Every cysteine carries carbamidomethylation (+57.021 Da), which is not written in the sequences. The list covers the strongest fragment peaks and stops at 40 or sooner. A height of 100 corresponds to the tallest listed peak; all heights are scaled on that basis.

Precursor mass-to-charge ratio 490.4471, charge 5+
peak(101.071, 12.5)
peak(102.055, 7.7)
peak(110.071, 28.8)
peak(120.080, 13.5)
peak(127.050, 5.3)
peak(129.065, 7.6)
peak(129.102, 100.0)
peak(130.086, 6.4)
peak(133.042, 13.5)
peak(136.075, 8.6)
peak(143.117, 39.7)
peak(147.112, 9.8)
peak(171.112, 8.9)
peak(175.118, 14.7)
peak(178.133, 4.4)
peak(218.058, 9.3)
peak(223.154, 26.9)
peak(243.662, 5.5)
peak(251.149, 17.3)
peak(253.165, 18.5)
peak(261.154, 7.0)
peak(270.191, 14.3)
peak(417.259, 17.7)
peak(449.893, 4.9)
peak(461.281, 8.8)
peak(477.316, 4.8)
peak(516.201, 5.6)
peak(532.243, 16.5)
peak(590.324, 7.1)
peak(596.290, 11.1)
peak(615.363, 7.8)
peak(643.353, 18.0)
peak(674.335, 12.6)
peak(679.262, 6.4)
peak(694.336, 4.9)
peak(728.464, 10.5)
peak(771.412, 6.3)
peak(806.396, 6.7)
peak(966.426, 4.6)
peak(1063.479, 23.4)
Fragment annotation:
  175.118 y1 +R
  461.281 y4 +GTK
  590.324 y5 +E
  806.396 y7 +SE
  966.426 y8 +C
  1063.479 y9 +P
  532.243 y9^2
  596.290 y10^2 +K
  674.335 y12^2 +GV
  449.893 y12^3
  270.191 b2 +IR
  417.259 b3 +F
  643.353 b5 +PE
  771.412 b6 +Q
  253.165 b2-NH3
  615.363 a5
  101.071 Q immonium
  102.055 E immonium
  120.080 F immonium
  133.042 C(cam) immonium
Sequence: IRFPEQCGIGVKPCSEEGTKR
Confidence in the match: 99%
PTMs: only the fixed ones
Elemental formula: C103H170N32O33S2
Calculated monoisotopic mass: 2447.2049 Da
Error: -2.4 ppm
Bonds covered: 12 of 20
Neutral mass: 2447.199 Da
Order taken from the database: I1-R2, P4-E5, C7-I9, G10-V11, S15-E16, G18-K20

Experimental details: Enzyme used for proteolysis: trypsin. Instrument used: Q Exactive HF. Fragmentation used: HCD.